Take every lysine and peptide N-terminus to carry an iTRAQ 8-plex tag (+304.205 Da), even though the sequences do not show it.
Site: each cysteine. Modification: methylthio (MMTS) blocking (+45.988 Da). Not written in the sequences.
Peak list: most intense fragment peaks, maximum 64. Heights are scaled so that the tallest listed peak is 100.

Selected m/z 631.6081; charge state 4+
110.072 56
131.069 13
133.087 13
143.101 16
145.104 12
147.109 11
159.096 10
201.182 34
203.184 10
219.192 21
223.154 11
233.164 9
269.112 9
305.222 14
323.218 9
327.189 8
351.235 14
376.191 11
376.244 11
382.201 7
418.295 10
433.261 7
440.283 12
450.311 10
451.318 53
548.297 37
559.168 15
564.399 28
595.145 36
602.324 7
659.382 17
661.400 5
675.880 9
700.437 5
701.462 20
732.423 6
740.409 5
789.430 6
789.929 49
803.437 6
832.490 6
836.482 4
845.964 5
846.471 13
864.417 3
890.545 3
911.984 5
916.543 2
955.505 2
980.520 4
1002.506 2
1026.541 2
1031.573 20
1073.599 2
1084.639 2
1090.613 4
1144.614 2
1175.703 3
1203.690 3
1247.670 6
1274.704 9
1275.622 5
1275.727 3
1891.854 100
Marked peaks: 110.072 is imm. H, 451.318 is y1, 789.929 is b12^2+, 548.297 is b3, 564.399 is y2, 701.462 is y3, 659.382 is y14^3+, 351.235 is y3^2+, 846.471 is b13^2+, 376.244 is b1, 675.880 is b10^2+, 602.324 is b9^2+, 732.423 is b11^2+, 832.490 is y4, 911.984 is b14^2+, 980.520 is b15^2+
Top candidate: AGDLRDTGIFLDLMHLK - secure
PTMs: only the fixed ones
Molecular formula: C99[13C]14H187N29[15N]2O31S
Bond coverage: 10 of 16
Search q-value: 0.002
Organism: Homo sapiens
Residues the ladder does not order: G2-D3, L4-I9

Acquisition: Organism(s): Homo sapiens. Recorded for this sample: strain: Calu-3; material: cells. The digest was prepared with trypsin. Source instrument: TripleTOF 5600.